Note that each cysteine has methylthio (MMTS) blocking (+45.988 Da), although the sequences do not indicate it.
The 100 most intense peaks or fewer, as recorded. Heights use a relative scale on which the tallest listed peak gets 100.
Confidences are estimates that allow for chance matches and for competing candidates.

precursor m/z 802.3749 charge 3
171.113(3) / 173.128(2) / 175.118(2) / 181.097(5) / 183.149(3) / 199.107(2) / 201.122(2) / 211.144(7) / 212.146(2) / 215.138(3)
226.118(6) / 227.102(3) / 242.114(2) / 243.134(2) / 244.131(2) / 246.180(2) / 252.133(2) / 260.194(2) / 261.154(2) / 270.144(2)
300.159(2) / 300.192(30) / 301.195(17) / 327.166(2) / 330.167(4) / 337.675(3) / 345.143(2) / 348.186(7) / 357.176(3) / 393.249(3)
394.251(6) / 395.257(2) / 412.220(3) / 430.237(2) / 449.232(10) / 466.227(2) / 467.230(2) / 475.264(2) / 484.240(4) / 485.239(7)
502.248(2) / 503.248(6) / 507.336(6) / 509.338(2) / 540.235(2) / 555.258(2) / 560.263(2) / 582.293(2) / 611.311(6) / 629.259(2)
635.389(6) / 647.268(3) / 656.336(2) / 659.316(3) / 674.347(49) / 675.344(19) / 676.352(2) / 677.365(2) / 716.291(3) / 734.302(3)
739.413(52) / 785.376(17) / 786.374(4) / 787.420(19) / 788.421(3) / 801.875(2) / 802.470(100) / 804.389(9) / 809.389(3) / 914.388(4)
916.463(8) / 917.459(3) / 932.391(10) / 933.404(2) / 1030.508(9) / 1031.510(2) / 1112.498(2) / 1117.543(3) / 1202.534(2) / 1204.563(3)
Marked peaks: 674.35 -> y6 | 675.34 -> y6 M+1 | 785.38 -> y7-H2O | 449.23 -> y4 | 932.39 -> b9 | 1030.51 -> y9 | 916.46 -> y8 | 348.19 -> y3 | 786.37 -> y7-H2O M+1 | 914.39 -> b9-H2O | 1204.56 -> y11 | 1117.54 -> y10 | 716.29 -> b7-H2O | 337.68 -> y6 2+ | 171.11 -> b2 | 647.27 -> b6 | 917.46 -> y8 M+1 | 357.18 -> int NIE | 734.30 -> b7 | 327.17 -> int PQT | 676.35 -> y6 M+2 | 656.34 -> y6-H2O | 560.26 -> y5-NH3 | 1112.50 -> b11-H2O | 629.26 -> b6-H2O | 261.15 -> y2 | 244.13 -> y2-NH3 | 270.14 -> int PTA | 1031.51 -> y9 M+1 | 252.13 -> int PTA-H2O
Top candidate: LGMTEDSPTPTASSNIEPQTSNK, almost certain, 99%
PTMs: none
Formula: C98H161N27O41S
Mass error: -1.5 ppm
Cleavages seen: 12 of 22
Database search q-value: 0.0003
Source protein: Intermembrane lipid transfer protein VPS13 (VPS13, Q07878)
Location: 430-452
Protein's organism: Saccharomyces cerevisiae
Stretches of unproven order: L1-G2, M3-D6, P8-T9, P10-A12, I16-E17, P18-Q19, N22-K23

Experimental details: Organism of origin: Saccharomyces cerevisiae. Protease used: trypsin. The instrument in this experiment was Q Exactive.